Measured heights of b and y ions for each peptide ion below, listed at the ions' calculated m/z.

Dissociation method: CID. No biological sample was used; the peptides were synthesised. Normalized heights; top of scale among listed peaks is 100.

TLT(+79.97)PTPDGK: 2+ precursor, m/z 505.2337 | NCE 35
| 147.113 | 2 | (y1)
| 204.134 | 19 | (y2)
| 215.139 | 48 | (b2)
| 319.161 | 5 | (y3)
| 396.153 | 54 | (b3)
| 398.168 | 7 | (y7^2)
| 416.214 | 28 | (y4)
| 454.710 | 14 | (y8^2)
| 493.206 | 11 | (b4)
| 517.262 | 3 | (y5)
| 594.253 | 5 | (b5)
| 614.314 | 100 | (y6)
| 691.306 | 2 | (b6)
| 795.328 | 77 | (y7)
| 806.333 | 19 | (b7)
| 863.355 | 2 | (b8)

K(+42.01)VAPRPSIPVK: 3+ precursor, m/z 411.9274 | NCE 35
| 147.113 | 3 | (y1)
| 270.181 | 7 | (b2)
| 297.690 | 2 | (b5^2)
| 341.218 | 4 | (b3)
| 343.234 | 3 | (y3)
| 446.274 | 6 | (b8^2)
| 447.282 | 15 | (y8^2)
| 482.801 | 100 | (y9^2)
| 494.801 | 9 | (b9^2)
| 532.335 | 13 | (y10^2)
| 544.335 | 3 | (b10^2)
| 640.403 | 1 | (y6)
| 891.541 | 5 | (b8)

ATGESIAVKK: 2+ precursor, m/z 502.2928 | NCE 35
| 147.113 | 6 | (y1)
| 173.092 | 13 | (b2)
| 230.114 | 3 | (b3)
| 275.208 | 23 | (y2)
| 323.218 | 6 | (y6^2)
| 359.156 | 11 | (b4)
| 374.276 | 16 | (y3)
| 387.740 | 5 | (y7^2)
| 416.250 | 100 | (y8^2)
| 429.240 | 6 | (b9^2)
| 445.313 | 37 | (y4)
| 446.188 | 9 | (b5)
| 466.774 | 97 | (y9^2)
| 558.397 | 17 | (y5)
| 559.272 | 9 | (b6)
| 630.309 | 7 | (b7)
| 645.429 | 61 | (y6)
| 729.378 | 13 | (b8)
| 774.472 | 15 | (y7)
| 831.493 | 78 | (y8)
| 857.473 | 13 | (b9)
| 932.541 | 2 | (y9)

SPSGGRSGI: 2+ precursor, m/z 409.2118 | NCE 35
| 132.102 | 3 | (y1)
| 185.092 | 48 | (b2)
| 189.123 | 3 | (y2)
| 272.124 | 35 | (b3)
| 273.653 | 3 | (y6^2)
| 315.154 | 3 | (b7^2)
| 317.169 | 48 | (y7^2)
| 329.146 | 21 | (b4)
| 343.664 | 9 | (b8^2)
| 365.696 | 100 | (y8^2)
| 386.167 | 9 | (b5)
| 432.257 | 3 | (y4)
| 489.278 | 23 | (y5)
| 542.268 | 3 | (b6)
| 546.299 | 58 | (y6)
| 629.300 | 2 | (b7)
| 633.331 | 85 | (y7)
| 686.322 | 3 | (b8)
| 730.384 | 3 | (y8)